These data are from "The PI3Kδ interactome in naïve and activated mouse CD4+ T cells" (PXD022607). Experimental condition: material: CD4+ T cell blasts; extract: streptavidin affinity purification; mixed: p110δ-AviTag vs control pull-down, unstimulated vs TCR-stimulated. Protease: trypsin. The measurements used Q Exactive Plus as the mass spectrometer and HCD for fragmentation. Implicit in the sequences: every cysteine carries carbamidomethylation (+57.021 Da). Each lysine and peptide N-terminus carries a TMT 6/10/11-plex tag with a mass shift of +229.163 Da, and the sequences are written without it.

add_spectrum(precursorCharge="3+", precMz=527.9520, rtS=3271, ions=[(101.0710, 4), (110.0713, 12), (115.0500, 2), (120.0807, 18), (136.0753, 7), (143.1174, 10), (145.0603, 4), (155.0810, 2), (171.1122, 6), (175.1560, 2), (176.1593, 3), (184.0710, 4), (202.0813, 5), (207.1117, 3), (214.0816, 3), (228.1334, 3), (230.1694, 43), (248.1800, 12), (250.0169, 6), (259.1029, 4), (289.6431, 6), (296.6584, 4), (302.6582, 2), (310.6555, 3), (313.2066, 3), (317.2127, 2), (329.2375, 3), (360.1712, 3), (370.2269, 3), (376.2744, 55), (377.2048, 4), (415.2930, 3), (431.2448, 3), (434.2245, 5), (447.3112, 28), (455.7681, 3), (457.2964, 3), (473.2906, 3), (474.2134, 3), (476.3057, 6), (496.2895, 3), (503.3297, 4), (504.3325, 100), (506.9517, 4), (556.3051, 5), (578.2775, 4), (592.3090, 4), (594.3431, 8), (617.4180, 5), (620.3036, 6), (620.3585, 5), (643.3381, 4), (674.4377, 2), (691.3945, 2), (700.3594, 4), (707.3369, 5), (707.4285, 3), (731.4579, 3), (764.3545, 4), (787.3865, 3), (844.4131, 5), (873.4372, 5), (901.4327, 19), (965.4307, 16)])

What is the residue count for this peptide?
It contains 12 residues.

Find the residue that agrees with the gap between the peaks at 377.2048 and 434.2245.
The gap comes to 57.0197. The residue that fits is glycine (G), residue mass 57.0215.

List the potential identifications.
* M(ox)GWSGSGGLGAK (99%)

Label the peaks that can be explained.
115.0500	GG internal
143.1174	GL-CO internal
145.0603	SG internal
171.1122	GL internal
184.0710	GSG-H2O internal
202.0813	GSG internal
228.1334	GGL internal
230.1694	cleaved tag
259.1029	GSGG internal
370.2269	b(2)-CH4SO
376.2744	y(1)
377.2048	b(1)
434.2245	b(2)
447.3112	y(2)
504.3325	y(3)
556.3051	b(3)-CH4SO
592.3090	a(3)
617.4180	y(4)
620.3036	b(3)
643.3381	b(4)-CH4SO
674.4377	y(5)
700.3594	b(5)-CH4SO
707.3369	b(4)
731.4579	y(6)
764.3545	b(5)
787.3865	b(6)-CH4SO
844.4131	b(7)-CH4SO
901.4327	b(8)-CH4SO
965.4307	b(8)

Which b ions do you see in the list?
b1, b2, b3, b4, b5 and b8.

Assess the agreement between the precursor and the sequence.
The theoretical m/z is 527.9535, which gives an error of -2.8 ppm.

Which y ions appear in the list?
y1, y2, y3, y4, y5 and y6.

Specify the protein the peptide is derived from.
Calcium homeostasis endoplasmic reticulum protein (Cherp, Q8CGZ0), residues 861 to 872.